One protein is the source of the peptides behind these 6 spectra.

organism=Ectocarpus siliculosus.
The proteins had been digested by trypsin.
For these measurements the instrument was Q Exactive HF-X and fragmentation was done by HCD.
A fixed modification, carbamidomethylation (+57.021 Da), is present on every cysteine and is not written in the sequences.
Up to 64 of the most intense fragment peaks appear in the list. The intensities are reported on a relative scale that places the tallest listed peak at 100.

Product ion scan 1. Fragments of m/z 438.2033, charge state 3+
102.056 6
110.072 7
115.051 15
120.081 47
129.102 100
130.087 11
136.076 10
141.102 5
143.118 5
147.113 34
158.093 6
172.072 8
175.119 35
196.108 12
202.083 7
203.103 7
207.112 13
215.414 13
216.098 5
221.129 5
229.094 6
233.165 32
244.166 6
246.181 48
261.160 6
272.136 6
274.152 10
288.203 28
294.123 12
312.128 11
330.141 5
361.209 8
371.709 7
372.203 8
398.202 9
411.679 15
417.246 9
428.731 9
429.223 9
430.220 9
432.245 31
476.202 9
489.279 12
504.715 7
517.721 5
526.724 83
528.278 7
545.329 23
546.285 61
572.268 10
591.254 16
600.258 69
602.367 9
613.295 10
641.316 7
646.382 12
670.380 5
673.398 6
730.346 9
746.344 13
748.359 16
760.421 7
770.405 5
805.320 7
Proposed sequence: IFTECDESRR
P(correct): 99%
Peak labels:
102.056 6 imm. E
110.072 7 unassigned
115.051 15 unassigned
120.081 47 imm. F
129.102 100 unassigned
130.087 11 unassigned
136.076 10 unassigned
141.102 5 unassigned
143.118 5 unassigned
147.113 34 unassigned
158.093 6 y1-NH3
172.072 8 unassigned
175.119 35 y1
196.108 12 unassigned
202.083 7 unassigned
203.103 7 unassigned
207.112 13 unassigned
215.414 13 unassigned
216.098 5 unassigned
221.129 5 unassigned
229.094 6 unassigned
233.165 32 a2
244.166 6 unassigned
246.181 48 unassigned
261.160 6 b2
272.136 6 unassigned
274.152 10 y4++
288.203 28 unassigned
294.123 12 unassigned
312.128 11 unassigned
330.141 5 unassigned
361.209 8 unassigned
371.709 7 unassigned
372.203 8 unassigned
398.202 9 unassigned
411.679 15 y6++
417.246 9 unassigned
428.731 9 unassigned
429.223 9 unassigned
430.220 9 unassigned
432.245 31 unassigned
476.202 9 y7++
489.279 12 unassigned
504.715 7 unassigned
517.721 5 y8-H2O++
526.724 83 y8++
528.278 7 unassigned
545.329 23 unassigned
546.285 61 unassigned
572.268 10 unassigned
591.254 16 y9-H2O++
600.258 69 y9++
602.367 9 unassigned
613.295 10 unassigned
641.316 7 unassigned
646.382 12 unassigned
670.380 5 unassigned
673.398 6 unassigned
730.346 9 unassigned
746.344 13 unassigned
748.359 16 unassigned
760.421 7 unassigned
770.405 5 unassigned
805.320 7 y6-NH3

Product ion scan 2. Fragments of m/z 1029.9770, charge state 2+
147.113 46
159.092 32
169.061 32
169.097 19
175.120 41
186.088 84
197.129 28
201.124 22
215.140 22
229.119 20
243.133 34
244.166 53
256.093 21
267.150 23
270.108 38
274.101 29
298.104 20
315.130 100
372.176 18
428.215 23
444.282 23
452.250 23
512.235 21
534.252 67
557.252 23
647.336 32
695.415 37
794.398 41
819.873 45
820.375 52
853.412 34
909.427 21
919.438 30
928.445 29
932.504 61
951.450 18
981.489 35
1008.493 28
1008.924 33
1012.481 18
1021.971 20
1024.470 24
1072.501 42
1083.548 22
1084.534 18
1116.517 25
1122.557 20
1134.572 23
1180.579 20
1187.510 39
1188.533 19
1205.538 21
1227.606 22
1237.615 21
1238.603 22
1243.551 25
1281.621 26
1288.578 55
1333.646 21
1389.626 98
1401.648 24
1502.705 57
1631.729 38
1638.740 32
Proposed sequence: GQELELTTDYDFLGDNTK
P(correct): 99%
Peak labels:
147.113 46 y1
159.092 32 unassigned
169.061 32 b2-NH3
169.097 19 unassigned
175.120 41 unassigned
186.088 84 b2
197.129 28 int LT-H2O
201.124 22 unassigned
215.140 22 int LT
229.119 20 unassigned
243.133 34 int EL
244.166 53 unassigned
256.093 21 unassigned
267.150 23 unassigned
270.108 38 unassigned
274.101 29 unassigned
298.104 20 b3-NH3
315.130 100 b3
372.176 18 int ELE
428.215 23 b4
444.282 23 unassigned
452.250 23 unassigned
512.235 21 unassigned
534.252 67 y5
557.252 23 b5
647.336 32 y6
695.415 37 unassigned
794.398 41 y7
819.873 45 unassigned
820.375 52 unassigned
853.412 34 unassigned
909.427 21 y8
919.438 30 unassigned
928.445 29 y16-H2O++
932.504 61 unassigned
951.450 18 unassigned
981.489 35 unassigned
1008.493 28 unassigned
1008.924 33 unassigned
1012.481 18 unassigned
1021.971 20 unassigned
1024.470 24 unassigned
1072.501 42 y9
1083.548 22 unassigned
1084.534 18 unassigned
1116.517 25 unassigned
1122.557 20 unassigned
1134.572 23 unassigned
1180.579 20 unassigned
1187.510 39 y10
1188.533 19 unassigned
1205.538 21 unassigned
1227.606 22 unassigned
1237.615 21 unassigned
1238.603 22 unassigned
1243.551 25 unassigned
1281.621 26 unassigned
1288.578 55 y11
1333.646 21 unassigned
1389.626 98 y12
1401.648 24 unassigned
1502.705 57 y13
1631.729 38 y14
1638.740 32 unassigned

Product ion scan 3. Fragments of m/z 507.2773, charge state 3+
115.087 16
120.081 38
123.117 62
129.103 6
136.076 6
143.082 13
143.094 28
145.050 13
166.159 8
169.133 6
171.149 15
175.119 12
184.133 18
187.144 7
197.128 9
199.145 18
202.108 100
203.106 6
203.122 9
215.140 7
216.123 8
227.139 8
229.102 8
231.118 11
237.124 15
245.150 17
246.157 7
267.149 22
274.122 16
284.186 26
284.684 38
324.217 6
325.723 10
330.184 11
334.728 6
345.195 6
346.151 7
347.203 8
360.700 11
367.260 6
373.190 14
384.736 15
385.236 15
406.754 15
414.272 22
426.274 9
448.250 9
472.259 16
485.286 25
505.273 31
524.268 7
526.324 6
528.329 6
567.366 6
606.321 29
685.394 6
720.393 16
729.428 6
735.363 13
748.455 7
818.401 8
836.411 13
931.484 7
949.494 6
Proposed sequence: AAMVVVLTETGTTAR
P(correct): 99%
Peak labels:
115.087 16 a2
120.081 38 unassigned
123.117 62 unassigned
129.103 6 unassigned
136.076 6 unassigned
143.082 13 b2
143.094 28 unassigned
145.050 13 unassigned
166.159 8 unassigned
169.133 6 unassigned
171.149 15 unassigned
175.119 12 y1
184.133 18 unassigned
187.144 7 unassigned
197.128 9 unassigned
199.145 18 unassigned
202.108 100 unassigned
203.106 6 unassigned
203.122 9 unassigned
215.140 7 unassigned
216.123 8 unassigned
227.139 8 unassigned
229.102 8 unassigned
231.118 11 unassigned
237.124 15 unassigned
245.150 17 unassigned
246.157 7 y2
267.149 22 unassigned
274.122 16 b3
284.186 26 unassigned
284.684 38 unassigned
324.217 6 unassigned
325.723 10 unassigned
330.184 11 int MVV
334.728 6 unassigned
345.195 6 a4
346.151 7 unassigned
347.203 8 y3
360.700 11 unassigned
367.260 6 unassigned
373.190 14 b4
384.736 15 unassigned
385.236 15 unassigned
406.754 15 unassigned
414.272 22 unassigned
426.274 9 unassigned
448.250 9 y4
472.259 16 b5
485.286 25 unassigned
505.273 31 y5
524.268 7 unassigned
526.324 6 unassigned
528.329 6 unassigned
567.366 6 unassigned
606.321 29 y6
685.394 6 unassigned
720.393 16 unassigned
729.428 6 unassigned
735.363 13 y7
748.455 7 unassigned
818.401 8 y8-H2O
836.411 13 y8
931.484 7 y9-H2O
949.494 6 y9

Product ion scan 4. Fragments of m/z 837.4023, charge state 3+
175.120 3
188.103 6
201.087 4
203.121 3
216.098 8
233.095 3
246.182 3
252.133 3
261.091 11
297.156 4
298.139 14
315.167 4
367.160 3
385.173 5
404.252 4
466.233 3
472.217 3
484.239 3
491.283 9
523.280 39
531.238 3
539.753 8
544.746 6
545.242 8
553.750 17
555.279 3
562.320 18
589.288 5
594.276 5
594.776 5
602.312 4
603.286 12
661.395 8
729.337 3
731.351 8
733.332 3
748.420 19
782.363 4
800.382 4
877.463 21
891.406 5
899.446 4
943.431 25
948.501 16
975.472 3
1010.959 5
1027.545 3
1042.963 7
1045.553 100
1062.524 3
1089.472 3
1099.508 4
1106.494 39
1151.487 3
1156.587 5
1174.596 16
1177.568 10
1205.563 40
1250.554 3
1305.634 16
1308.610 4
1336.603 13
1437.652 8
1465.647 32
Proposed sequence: NTVMREPDYVMEPAESVASSAVK
P(correct): 99%
Peak labels:
175.120 3 unassigned
188.103 6 a2
201.087 4 int AE
203.121 3 unassigned
216.098 8 b2
233.095 3 int ME-CO
246.182 3 y2
252.133 3 unassigned
261.091 11 int ME
297.156 4 b3-H2O
298.139 14 b3-NH3
315.167 4 b3
367.160 3 unassigned
385.173 5 int PAES
404.252 4 y4
466.233 3 unassigned
472.217 3 b8++
484.239 3 int PAESV
491.283 9 y5
523.280 39 y11++
531.238 3 unassigned
539.753 8 unassigned
544.746 6 b9-H2O++
545.242 8 b9-NH3++
553.750 17 b9++
555.279 3 int PAESVA
562.320 18 y6
589.288 5 unassigned
594.276 5 b10-H2O++
594.776 5 b10-NH3++
602.312 4 b5
603.286 12 b10++
661.395 8 y7
729.337 3 unassigned
731.351 8 b6
733.332 3 b12++
748.420 19 y8
782.363 4 unassigned
800.382 4 unassigned
877.463 21 y9
891.406 5 unassigned
899.446 4 unassigned
943.431 25 b8
948.501 16 y10
975.472 3 unassigned
1010.959 5 unassigned
1027.545 3 y11-H2O
1042.963 7 unassigned
1045.553 100 y11
1062.524 3 unassigned
1089.472 3 b9-NH3
1099.508 4 unassigned
1106.494 39 b9
1151.487 3 unassigned
1156.587 5 y12-H2O
1174.596 16 y12
1177.568 10 a10
1205.563 40 b10
1250.554 3 unassigned
1305.634 16 y13
1308.610 4 a11
1336.603 13 b11
1437.652 8 a12
1465.647 32 b12

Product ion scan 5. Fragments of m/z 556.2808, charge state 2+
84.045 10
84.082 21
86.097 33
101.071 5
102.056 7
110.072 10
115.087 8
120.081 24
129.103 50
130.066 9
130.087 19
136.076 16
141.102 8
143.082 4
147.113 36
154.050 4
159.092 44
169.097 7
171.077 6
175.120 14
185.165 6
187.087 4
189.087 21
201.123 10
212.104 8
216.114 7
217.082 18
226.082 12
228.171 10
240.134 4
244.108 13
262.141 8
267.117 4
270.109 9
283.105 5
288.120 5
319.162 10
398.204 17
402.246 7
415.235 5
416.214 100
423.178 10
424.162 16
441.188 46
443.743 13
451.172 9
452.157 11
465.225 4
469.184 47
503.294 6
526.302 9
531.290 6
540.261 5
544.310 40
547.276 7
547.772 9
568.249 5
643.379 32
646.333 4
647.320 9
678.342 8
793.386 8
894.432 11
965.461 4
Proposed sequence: (pyro)-QNGWVKPGDK
P(correct): 99%
Peak labels:
84.045 10 a1
84.082 21 imm. K-NH3
86.097 33 unassigned
101.071 5 imm. Q
102.056 7 unassigned
110.072 10 unassigned
115.087 8 unassigned
120.081 24 unassigned
129.103 50 y1-H2O
130.066 9 unassigned
130.087 19 y1-NH3
136.076 16 unassigned
141.102 8 unassigned
143.082 4 unassigned
147.113 36 y1
154.050 4 unassigned
159.092 44 imm. W
169.097 7 unassigned
171.077 6 unassigned
175.120 14 unassigned
185.165 6 unassigned
187.087 4 unassigned
189.087 21 unassigned
201.123 10 unassigned
212.104 8 unassigned
216.114 7 int GW-CO
217.082 18 unassigned
226.082 12 b2
228.171 10 int VK
240.134 4 unassigned
244.108 13 int GW
262.141 8 y2
267.117 4 unassigned
270.109 9 int PGD
283.105 5 b3
288.120 5 unassigned
319.162 10 y3
398.204 17 y4-H2O
402.246 7 unassigned
415.235 5 y7++
416.214 100 y4
423.178 10 unassigned
424.162 16 unassigned
441.188 46 a4
443.743 13 y8++
451.172 9 b4-H2O
452.157 11 b4-NH3
465.225 4 unassigned
469.184 47 b4
503.294 6 unassigned
526.302 9 y5-H2O
531.290 6 unassigned
540.261 5 a5
544.310 40 y5
547.276 7 precursor-H2O++
547.772 9 precursor-NH3++
568.249 5 b5
643.379 32 y6
646.333 4 unassigned
647.320 9 unassigned
678.342 8 b6-H2O
793.386 8 unassigned
894.432 11 unassigned
965.461 4 unassigned

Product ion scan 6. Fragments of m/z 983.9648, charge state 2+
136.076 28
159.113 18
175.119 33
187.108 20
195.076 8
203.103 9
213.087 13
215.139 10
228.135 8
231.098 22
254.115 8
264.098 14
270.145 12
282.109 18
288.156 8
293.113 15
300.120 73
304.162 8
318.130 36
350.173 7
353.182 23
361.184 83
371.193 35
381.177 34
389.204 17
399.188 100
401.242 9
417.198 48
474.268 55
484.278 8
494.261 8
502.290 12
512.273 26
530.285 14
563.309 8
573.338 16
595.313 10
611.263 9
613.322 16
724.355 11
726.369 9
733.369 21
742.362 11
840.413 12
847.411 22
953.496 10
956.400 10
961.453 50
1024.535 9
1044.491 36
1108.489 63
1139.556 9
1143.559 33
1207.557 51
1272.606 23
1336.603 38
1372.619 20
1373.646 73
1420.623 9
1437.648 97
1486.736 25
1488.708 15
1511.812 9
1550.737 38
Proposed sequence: ETSVITEVM(ox)NNCVLGER
P(correct): 99%
Peak labels:
136.076 28 unassigned
159.113 18 int SV-CO
175.119 33 y1
187.108 20 int SV
195.076 8 unassigned
203.103 9 a2
213.087 13 b2-H2O
215.139 10 int IT
228.135 8 unassigned
231.098 22 b2
254.115 8 unassigned
264.098 14 unassigned
270.145 12 int TSV-H2O
282.109 18 unassigned
288.156 8 int TSV
293.113 15 unassigned
300.120 73 b3-H2O
304.162 8 y2
318.130 36 b3
350.173 7 unassigned
353.182 23 unassigned
361.184 83 y3
371.193 35 unassigned
381.177 34 unassigned
389.204 17 a4
399.188 100 b4-H2O
401.242 9 int TSVI
417.198 48 b4
474.268 55 y4
484.278 8 unassigned
494.261 8 unassigned
502.290 12 a5
512.273 26 b5-H2O
530.285 14 b5
563.309 8 unassigned
573.338 16 y5
595.313 10 unassigned
611.263 9 unassigned
613.322 16 b6-H2O
724.355 11 unassigned
726.369 9 unassigned
733.369 21 y6
742.362 11 b7-H2O
840.413 12 unassigned
847.411 22 y7
953.496 10 unassigned
956.400 10 unassigned
961.453 50 y8
1024.535 9 unassigned
1044.491 36 y9-CH4SO
1108.489 63 y9
1139.556 9 unassigned
1143.559 33 y10-CH4SO
1207.557 51 y10
1272.606 23 y11-CH4SO
1336.603 38 y11
1372.619 20 unassigned
1373.646 73 y12-CH4SO
1420.623 9 y12-NH3
1437.648 97 y12
1486.736 25 y13-CH4SO
1488.708 15 unassigned
1511.812 9 unassigned
1550.737 38 y13

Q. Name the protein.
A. Pyruvate kinase (Esi_0349_0012, D7FYR2).

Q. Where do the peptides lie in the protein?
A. IFTECDESRR (15-24), GQELELTTDYDFLGDNTK (111-128), ETSVITEVMNNCVLGER (162-178), NTVMREPDYVMEPAESVASSAVK (373-395), AAMVVVLTETGTTAR (402-416), QNGWVKPGDK (471-480).

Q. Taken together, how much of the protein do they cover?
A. 93 of 504 residues (18%).